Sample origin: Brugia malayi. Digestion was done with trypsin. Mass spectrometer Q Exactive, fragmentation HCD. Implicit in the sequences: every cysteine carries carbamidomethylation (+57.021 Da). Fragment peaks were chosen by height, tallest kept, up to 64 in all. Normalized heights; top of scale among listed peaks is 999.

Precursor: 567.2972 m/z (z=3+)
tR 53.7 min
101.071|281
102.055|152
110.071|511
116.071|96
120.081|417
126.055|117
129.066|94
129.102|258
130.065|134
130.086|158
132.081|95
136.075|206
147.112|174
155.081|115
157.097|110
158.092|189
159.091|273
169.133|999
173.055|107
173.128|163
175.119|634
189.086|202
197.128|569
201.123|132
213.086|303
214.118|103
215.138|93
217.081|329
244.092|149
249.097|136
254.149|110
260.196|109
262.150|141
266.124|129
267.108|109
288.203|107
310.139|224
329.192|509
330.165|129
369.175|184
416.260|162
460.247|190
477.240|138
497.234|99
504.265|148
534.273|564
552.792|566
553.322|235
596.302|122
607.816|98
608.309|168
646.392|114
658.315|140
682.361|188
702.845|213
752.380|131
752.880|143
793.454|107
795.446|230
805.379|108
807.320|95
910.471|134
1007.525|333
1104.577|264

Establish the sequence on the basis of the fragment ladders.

The precursor at m/z 567.2972 with charge 3+ has a neutral mass of 1698.870 Da.

We read the y series from the C-terminus, starting from water plus a proton (19.018):
y1 175.119: +156.101 = R
y2 288.203: +113.084 = L/I
y3 416.260: +128.057 = Q
y4 553.322: +137.062 = H
y5 682.361: +129.039 = E
y6 795.446: +113.085 = L/I
y7 910.471: +115.025 = D
y8 1007.525: +97.054 = P
y9 1104.577: +97.052 = P
Delta (MH+ - last y): 595.30 = an unassigned stretch

b series, read from the N-terminus, starting from a proton (1.007):
b2 197.128: +196.121 = a gap that may be P + V (this step gives no order)
b? 596.302: +399.174 = an unassigned stretch

What the steps support is {196.121}{399.174}PPDLEHQLR; they leave the rest open. Leu and Ile weigh the same, so both are written L.

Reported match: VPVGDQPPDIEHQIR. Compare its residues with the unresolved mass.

196.121 Da is VP, whose residues add up to 196.121.
399.174 Da is VGDQ, whose residues add up to 399.175.
The whole peptide comes to 1698.869 Da, against 1698.870 measured.

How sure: high
Annotation:
imm(Q): 101.071
imm(E): 102.055
imm(H): 110.071
int(VG-CO): 129.102
int(VG): 157.097
y(1)-NH3: 158.092
a(2): 169.133
int(GD): 173.055
y(1): 175.119
b(2): 197.128
int(PD): 213.086
int(DQ): 244.092
int(EH-H2O): 249.097
int(PVG): 254.149
int(HQ): 266.124
int(EH): 267.108
y(2): 288.203
int(PPD): 310.139
int(PVGD): 369.175
y(3): 416.260
int(PVGDQ): 497.234
y(8)²⁺: 504.265
y(14)³⁺: 534.273
y(9)²⁺: 552.792
y(4): 553.322
b(6): 596.302
y(10)-H2O²⁺: 607.816
y(10)-NH3²⁺: 608.309
y(5): 682.361
y(12)²⁺: 702.845
y(13)²⁺: 752.380
y(13)²⁺ M+1: 752.880
y(6): 795.446
y(7): 910.471
y(8): 1007.525
y(9): 1104.577